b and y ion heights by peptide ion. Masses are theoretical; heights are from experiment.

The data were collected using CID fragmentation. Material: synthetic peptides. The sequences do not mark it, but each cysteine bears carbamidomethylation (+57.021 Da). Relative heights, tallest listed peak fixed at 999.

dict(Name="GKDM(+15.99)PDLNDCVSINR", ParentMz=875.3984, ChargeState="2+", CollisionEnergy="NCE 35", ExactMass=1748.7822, ms2=[(301.1506,48,"b3"),(402.2459,95,"y3"),(448.1860,143,"b4"),(489.2780,380,"y4"),(588.3464,95,"y5"),(651.8090,190,"y11++"),(660.2657,285,"b6"),(725.3267,190,"y12++"),(748.3770,714,"y6"),(773.3498,95,"b7"),(782.8401,95,"y13++"),(788.3425,95,"b14++"),(846.8876,238,"y14++"),(863.4040,190,"y7"),(977.4469,428,"y8"),(1002.4197,380,"b9"),(1090.5310,571,"y9"),(1205.5579,143,"y10"),(1261.5188,143,"b11"),(1302.6107,999,"y11"),(1449.6461,143,"y12"),(1461.6349,48,"b13"),(1564.6730,95,"y13")])

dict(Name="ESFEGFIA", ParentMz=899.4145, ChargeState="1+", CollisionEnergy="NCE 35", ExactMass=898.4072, ms2=[(364.1503,10,"b3"),(493.1929,50,"b4"),(536.2715,40,"y5"),(550.2144,220,"b5"),(683.3399,60,"y6"),(697.2828,490,"b6"),(810.3668,999,"b7")])

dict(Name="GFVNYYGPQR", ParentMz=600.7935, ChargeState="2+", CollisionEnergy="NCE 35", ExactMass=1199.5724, ms2=[(175.1190,20,"y1"),(205.0972,80,"b2"),(304.1656,110,"b3"),(400.2303,280,"y3"),(418.2085,60,"b4"),(457.2518,999,"y4"),(498.7485,400,"y8++"),(572.2827,10,"y9++"),(581.2719,370,"b5"),(620.3151,989,"y5"),(744.3351,400,"b6"),(783.3784,350,"y6"),(801.3566,110,"b7"),(897.4213,599,"y7"),(898.4094,220,"b8"),(996.4897,90,"y8"),(1026.4680,70,"b9")])

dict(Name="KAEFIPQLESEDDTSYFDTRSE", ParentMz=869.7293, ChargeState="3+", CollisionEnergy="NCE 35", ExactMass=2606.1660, ms2=[(391.1936,81,"y3"),(407.7265,10,"b7++"),(459.2036,10,"y7++"),(464.2686,20,"b8++"),(476.2504,50,"b4"),(492.2412,192,"y4"),(502.7196,20,"y8++"),(528.7899,40,"b9++"),(553.2435,20,"y9++"),(572.3058,40,"b10++"),(589.3344,676,"b5"),(607.2682,293,"y5"),(610.7570,20,"y10++"),(636.8271,30,"b11++"),(686.3872,10,"b6"),(694.3406,50,"b12++"),(732.7917,30,"y12++"),(751.8541,40,"b13++"),(754.3366,464,"y6"),(776.3077,101,"y13++"),(802.3779,272,"b14++"),(814.4457,121,"b7"),(840.8290,91,"y14++"),(845.8940,303,"b15++"),(897.3710,30,"y15++"),(917.4000,272,"y7"),(927.5298,444,"b8"),(961.4003,20,"y16++"),(1000.9598,545,"b17++"),(1004.4319,202,"y8"),(1009.9267,737,"y17++"),(1056.5724,91,"b9"),(1058.4733,262,"b18++"),(1066.4688,40,"y18++"),(1105.4796,61,"y9"),(1108.9972,61,"b19++"),(1143.6045,30,"b10"),(1187.0477,999,"b20++"),(1204.5243,20,"y20++"),(1220.5066,30,"y10"),(1230.5637,151,"b21++"),(1272.6471,10,"b11"),(1335.5336,30,"y11"),(1387.6740,20,"b12"),(1464.5762,20,"y12"),(1502.7009,10,"b13"),(1551.6082,20,"y13")])

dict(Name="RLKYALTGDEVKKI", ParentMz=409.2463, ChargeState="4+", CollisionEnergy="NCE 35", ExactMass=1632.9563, ms2=[(132.1019,41,"y1"),(135.5999,61,"b2++"),(199.6473,20,"b3++"),(244.1838,326,"y4++"),(260.1969,61,"y2"),(270.1924,61,"b2"),(281.1790,163,"b4++"),(308.7050,122,"y5++"),(316.6976,122,"b5++"),(334.8658,61,"y9+++"),(340.1942,20,"b9+++"),(358.5449,41,"y10+++"),(366.2185,102,"y6++"),(373.2396,163,"b6++"),(383.2084,41,"b10+++"),(388.2918,184,"y3"),(394.7292,224,"y7++"),(398.2874,591,"b3"),(416.2312,20,"b11+++"),(423.7634,41,"b7++"),(445.2531,428,"y8++"),(452.2742,61,"b8++"),(455.5977,20,"y12+++"),(458.9295,41,"b12+++"),(487.3603,82,"y4"),(493.2923,163,"y13+++"),(501.7951,999,"y9++"),(509.7876,285,"b9++"),(537.3137,326,"y10++"),(561.3508,61,"b4"),(574.3090,285,"b10++"),(616.4028,41,"y5"),(618.8453,41,"y11++"),(623.8431,41,"b11++"),(632.3879,41,"b5"),(687.8906,61,"b12++"),(788.4512,20,"y7"),(889.4989,41,"y8")])

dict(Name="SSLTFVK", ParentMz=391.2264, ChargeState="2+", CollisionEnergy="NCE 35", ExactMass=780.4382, ms2=[(147.1128,200,"y1"),(175.0713,310,"b2"),(246.1812,30,"y2"),(288.1554,40,"b3"),(304.1943,60,"y5++"),(347.7103,20,"y6++"),(494.2973,340,"y4"),(607.3813,999,"y5"),(635.3399,60,"b6"),(694.4134,40,"y6")])

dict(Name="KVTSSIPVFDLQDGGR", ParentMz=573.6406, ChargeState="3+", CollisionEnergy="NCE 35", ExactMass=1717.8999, ms2=[(175.1190,20,"y1"),(232.1404,30,"y2"),(266.6273,50,"y5++"),(289.1619,190,"y3"),(323.1694,80,"y6++"),(329.2183,20,"b3"),(357.2133,330,"b7++"),(380.6828,100,"y7++"),(404.1888,619,"y4"),(406.7475,130,"b8++"),(416.2504,10,"b4"),(454.2170,659,"y8++"),(480.2816,180,"b9++"),(503.2824,50,"b5"),(503.7513,50,"y9++"),(532.2474,889,"y5"),(537.7951,310,"b10++"),(552.2776,839,"y10++"),(594.3372,500,"b11++"),(608.8196,30,"y11++"),(616.3665,999,"b6"),(645.3315,250,"y6"),(658.3665,330,"b12++"),(695.8517,20,"y13++"),(713.4192,20,"b7"),(715.8799,300,"b13++"),(744.3907,70,"b14++"),(746.3755,40,"y14++"),(760.3584,360,"y7"),(772.9014,20,"b15++"),(795.9097,30,"y15++"),(812.4876,480,"b8"),(907.4268,290,"y8"),(959.5560,90,"b9"),(1006.4952,20,"y9"),(1074.5830,160,"b10"),(1103.5480,20,"y10"),(1187.6670,30,"b11")])

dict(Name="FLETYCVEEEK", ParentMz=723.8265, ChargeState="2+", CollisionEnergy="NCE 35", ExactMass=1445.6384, ms2=[(261.1598,230,"b2"),(276.1554,50,"y2"),(390.2024,150,"b3"),(405.1980,110,"y3"),(478.7051,30,"y7++"),(491.2500,130,"b4"),(534.2406,300,"y4"),(593.7502,120,"y9++"),(633.3090,180,"y5"),(654.3134,140,"b5"),(793.3397,699,"y6"),(814.3440,50,"b6"),(913.4124,80,"b7"),(956.4030,549,"y7"),(1042.4550,100,"b8"),(1057.4507,779,"y8"),(1171.4976,60,"b9"),(1186.4933,999,"y9"),(1299.5773,20,"y10"),(1300.5402,60,"b10")])

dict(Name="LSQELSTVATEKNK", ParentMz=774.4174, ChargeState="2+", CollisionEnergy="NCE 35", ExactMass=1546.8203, ms2=[(261.1557,80,"y2"),(329.1819,30,"b3"),(389.2507,110,"y3"),(395.2269,20,"y7++"),(458.2245,180,"b4"),(518.2933,120,"y4"),(545.8088,60,"y10++"),(571.3086,100,"b5"),(610.3301,50,"y11++"),(619.3409,290,"y5"),(644.3432,30,"b12++"),(658.3406,40,"b6"),(674.3594,310,"y12++"),(690.3781,609,"y6"),(701.3646,80,"b13++"),(717.8754,460,"y13++"),(759.3883,30,"b7"),(789.4465,240,"y7"),(858.4567,50,"b8"),(890.4942,340,"y8"),(929.4938,30,"b9"),(977.5262,999,"y9"),(1030.5415,20,"b10"),(1090.6102,450,"y10"),(1159.5841,40,"b11"),(1219.6528,230,"y11"),(1287.6791,30,"b12"),(1347.7114,20,"y12"),(1401.7220,80,"b13")])

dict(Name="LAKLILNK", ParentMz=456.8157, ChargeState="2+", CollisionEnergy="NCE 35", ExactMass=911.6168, ms2=[(147.1128,60,"y1"),(185.1284,100,"b2"),(244.1656,50,"y4++"),(261.1557,140,"y2"),(313.2234,90,"b3"),(364.7551,999,"y6++"),(374.2398,250,"y3"),(383.7629,20,"b7++"),(400.2737,420,"y7++"),(426.3075,300,"b4"),(487.3239,430,"y4"),(539.3915,220,"b5"),(600.4079,749,"y5"),(652.4756,160,"b6"),(728.5029,380,"y6"),(766.5186,80,"b7"),(799.5400,110,"y7")])

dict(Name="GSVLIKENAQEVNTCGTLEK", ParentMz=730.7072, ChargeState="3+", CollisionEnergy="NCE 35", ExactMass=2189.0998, ms2=[(244.1292,40,"b3"),(276.1554,50,"y2"),(357.2133,140,"b4"),(389.2395,100,"y3"),(404.6971,30,"y7++"),(456.7611,70,"b9++"),(461.7186,70,"y8++"),(470.2973,210,"b5"),(490.2871,60,"y4"),(511.2528,100,"y9++"),(520.7904,170,"b10++"),(547.3086,220,"y5"),(575.7740,120,"y10++"),(585.3117,549,"b11++"),(598.3923,50,"b6"),(634.8459,589,"b12++"),(639.8033,80,"y11++"),(675.3219,90,"y12++"),(691.8674,260,"b13++"),(707.3392,320,"y6"),(742.3912,130,"b14++"),(796.8647,40,"y14++"),(808.3869,350,"y7"),(822.4065,150,"b15++"),(841.4778,90,"b8"),(850.9172,160,"b16++"),(860.9122,20,"y15++"),(901.4411,190,"b17++"),(912.5149,200,"b9"),(917.4542,370,"y16++"),(922.4299,999,"y8"),(957.9831,180,"b18++"),(973.9962,290,"y17++"),(1021.4983,280,"y9"),(1022.5044,559,"b19++"),(1023.5305,190,"y18++"),(1040.5735,140,"b10"),(1150.5409,150,"y10"),(1169.6161,190,"b11"),(1268.6844,120,"b12"),(1382.7274,20,"b13")])

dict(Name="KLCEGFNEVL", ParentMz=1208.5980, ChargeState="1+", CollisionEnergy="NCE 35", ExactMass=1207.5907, ms2=[(531.2595,50,"b4"),(588.2810,10,"b5"),(735.3494,110,"b6"),(807.3883,20,"y7"),(849.3923,100,"b7"),(967.4189,50,"y8"),(978.4349,320,"b8"),(1077.5034,999,"b9"),(1080.5031,40,"y9")])

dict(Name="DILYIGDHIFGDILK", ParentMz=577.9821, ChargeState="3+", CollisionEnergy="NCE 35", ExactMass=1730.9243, ms2=[(229.1183,80,"b2"),(342.2024,50,"b3"),(505.2657,30,"b4"),(529.2875,10,"y9++"),(545.3293,20,"y5"),(557.7982,110,"y10++"),(614.3402,130,"y11++"),(618.3497,20,"b5"),(675.3712,30,"b6"),(695.8719,350,"y12++"),(752.4139,999,"y13++")])